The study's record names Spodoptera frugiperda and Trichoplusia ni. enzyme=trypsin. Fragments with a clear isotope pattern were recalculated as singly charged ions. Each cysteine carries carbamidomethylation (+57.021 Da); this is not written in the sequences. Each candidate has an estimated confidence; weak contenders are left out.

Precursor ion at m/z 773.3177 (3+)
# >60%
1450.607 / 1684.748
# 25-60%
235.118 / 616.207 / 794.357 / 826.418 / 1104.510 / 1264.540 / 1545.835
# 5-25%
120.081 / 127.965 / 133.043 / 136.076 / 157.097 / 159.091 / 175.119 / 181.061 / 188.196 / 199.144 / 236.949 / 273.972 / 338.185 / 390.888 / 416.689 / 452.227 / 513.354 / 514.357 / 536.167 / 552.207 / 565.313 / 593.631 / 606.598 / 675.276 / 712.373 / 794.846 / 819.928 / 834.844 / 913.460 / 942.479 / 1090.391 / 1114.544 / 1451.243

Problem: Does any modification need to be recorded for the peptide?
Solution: Yes, this peptide carries oxidation on M3.

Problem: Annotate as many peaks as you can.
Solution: immonium F 120.08, immonium C(cam) 133.04, immonium Y 136.08, immonium W 159.09, y1 175.12, internal PH 235.12, y2 338.19, y3 452.23, y4 565.31, b5-H2O 616.21, y5 712.37, y11++ 794.36, y6 826.42, y8 1104.51, y9 1264.54, y10 1450.61, y12 1684.75

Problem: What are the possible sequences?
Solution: QNM(ox)EDPHWCYDNFINYR, probability 99%

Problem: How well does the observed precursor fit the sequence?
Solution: That is an error of -0.2 ppm, since the calculated m/z is 773.3178.

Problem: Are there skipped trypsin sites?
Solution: Missed cleavages: none.